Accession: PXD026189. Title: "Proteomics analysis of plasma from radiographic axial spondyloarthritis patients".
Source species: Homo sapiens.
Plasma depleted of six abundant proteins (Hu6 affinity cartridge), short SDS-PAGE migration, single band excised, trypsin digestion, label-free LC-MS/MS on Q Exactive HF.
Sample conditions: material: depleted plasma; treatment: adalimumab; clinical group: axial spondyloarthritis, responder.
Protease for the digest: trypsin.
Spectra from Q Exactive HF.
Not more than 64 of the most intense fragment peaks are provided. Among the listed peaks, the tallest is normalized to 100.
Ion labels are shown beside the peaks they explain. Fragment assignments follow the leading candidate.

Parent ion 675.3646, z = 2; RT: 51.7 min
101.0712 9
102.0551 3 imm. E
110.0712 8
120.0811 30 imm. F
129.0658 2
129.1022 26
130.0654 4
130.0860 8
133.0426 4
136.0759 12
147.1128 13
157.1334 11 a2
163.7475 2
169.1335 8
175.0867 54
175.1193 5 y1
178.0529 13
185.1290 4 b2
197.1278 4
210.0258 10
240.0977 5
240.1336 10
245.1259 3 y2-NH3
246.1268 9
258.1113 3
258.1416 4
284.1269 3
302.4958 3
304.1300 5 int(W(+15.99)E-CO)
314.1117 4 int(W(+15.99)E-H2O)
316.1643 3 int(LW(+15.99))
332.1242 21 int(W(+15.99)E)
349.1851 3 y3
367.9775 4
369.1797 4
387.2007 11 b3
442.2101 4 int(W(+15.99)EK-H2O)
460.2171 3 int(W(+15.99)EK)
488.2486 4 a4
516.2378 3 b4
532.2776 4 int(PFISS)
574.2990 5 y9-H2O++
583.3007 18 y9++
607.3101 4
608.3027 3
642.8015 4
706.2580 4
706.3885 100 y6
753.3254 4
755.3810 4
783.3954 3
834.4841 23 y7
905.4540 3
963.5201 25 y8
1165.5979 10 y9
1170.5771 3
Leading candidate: ALW(+15.99)EKPFISSR - 90%
PTMs: oxidation on W3; Chemical formula: C63H96N16O17; Monoisotopic mass: 1348.7139 Da; Intensity explained: 54%; Bond coverage: 6 of 10; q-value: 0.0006; Measured neutral mass: 1348.715 Da; Order taken from the database: A1-L2, P6-I8